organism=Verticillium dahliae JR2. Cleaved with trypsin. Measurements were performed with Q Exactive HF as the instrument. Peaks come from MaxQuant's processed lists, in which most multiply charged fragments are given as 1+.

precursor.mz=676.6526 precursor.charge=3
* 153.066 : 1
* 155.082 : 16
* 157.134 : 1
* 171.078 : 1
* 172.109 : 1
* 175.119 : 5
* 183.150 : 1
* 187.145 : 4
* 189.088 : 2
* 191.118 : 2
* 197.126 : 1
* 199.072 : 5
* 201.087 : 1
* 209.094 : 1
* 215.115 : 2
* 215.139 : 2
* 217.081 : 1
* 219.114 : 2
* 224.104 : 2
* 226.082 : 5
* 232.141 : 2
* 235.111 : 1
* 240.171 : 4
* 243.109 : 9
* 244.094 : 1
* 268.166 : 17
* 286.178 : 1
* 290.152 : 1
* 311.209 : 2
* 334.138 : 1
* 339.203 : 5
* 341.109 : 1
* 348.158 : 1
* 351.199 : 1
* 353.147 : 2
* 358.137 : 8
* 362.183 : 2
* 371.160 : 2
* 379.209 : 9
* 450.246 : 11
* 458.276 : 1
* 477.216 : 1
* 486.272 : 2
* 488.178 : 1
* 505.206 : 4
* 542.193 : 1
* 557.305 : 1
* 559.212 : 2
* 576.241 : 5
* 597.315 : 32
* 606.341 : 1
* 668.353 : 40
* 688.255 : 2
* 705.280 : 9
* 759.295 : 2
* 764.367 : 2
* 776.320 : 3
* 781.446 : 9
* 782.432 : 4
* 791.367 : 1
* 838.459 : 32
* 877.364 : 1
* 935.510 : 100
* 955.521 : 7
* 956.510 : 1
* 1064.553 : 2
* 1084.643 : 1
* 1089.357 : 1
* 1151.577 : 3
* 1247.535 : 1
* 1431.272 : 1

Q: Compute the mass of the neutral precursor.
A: Neutral mass = 3 × (m/z − 1.00728) = 2026.936 Da.

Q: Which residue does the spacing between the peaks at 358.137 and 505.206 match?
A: A gap of 147.069 fits phenylalanine (F), residue mass 147.068.

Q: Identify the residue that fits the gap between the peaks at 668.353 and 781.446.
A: With a residue mass of 113.084, leucine or isoleucine (L/I) matches the gap of 113.093.

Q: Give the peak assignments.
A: 155.08 is PG internal, 171.08 is TS-H2O internal, 175.12 is y1+, 189.09 is TS internal, 191.12 is FA-CO internal, 199.07 is SE-H2O internal, 201.09 is AE internal, 215.12 is a2+, 217.08 is SE internal, 219.11 is FA internal, 226.08 is b2-NH3+, 232.14 is y2+, 243.11 is b2+, 244.09 is QD internal, 268.17 is PGL internal, 290.15 is AFA internal, 334.14 is DFA internal, 339.20 is PGLA internal, 341.11 is b3-NH3+, 348.16 is FAE internal, 358.14 is b3+, 362.18 is y3-NH3+, 371.16 is SEPG internal, 379.21 is y3+, 450.25 is y4+, 486.27 is PGLAF internal, 488.18 is b4-NH3+, 505.21 is b4+, 557.31 is PGLAFA internal, 559.21 is b5-NH3+, 576.24 is b5+, 597.32 is y5+, 668.35 is y6+, 688.26 is b6-NH3+, 705.28 is b6+, 759.30 is b7-NH3+, 776.32 is b7+, 781.45 is y7+, 838.46 is y8+, 877.36 is b8+, 935.51 is y9+, 1064.55 is y10+, 1151.58 is y11+

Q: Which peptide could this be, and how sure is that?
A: NQDFAEATSEPGLAFAFGR
Posterior probability: 99%

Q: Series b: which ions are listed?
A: b2, b3, b4, b5, b6, b7 and b8.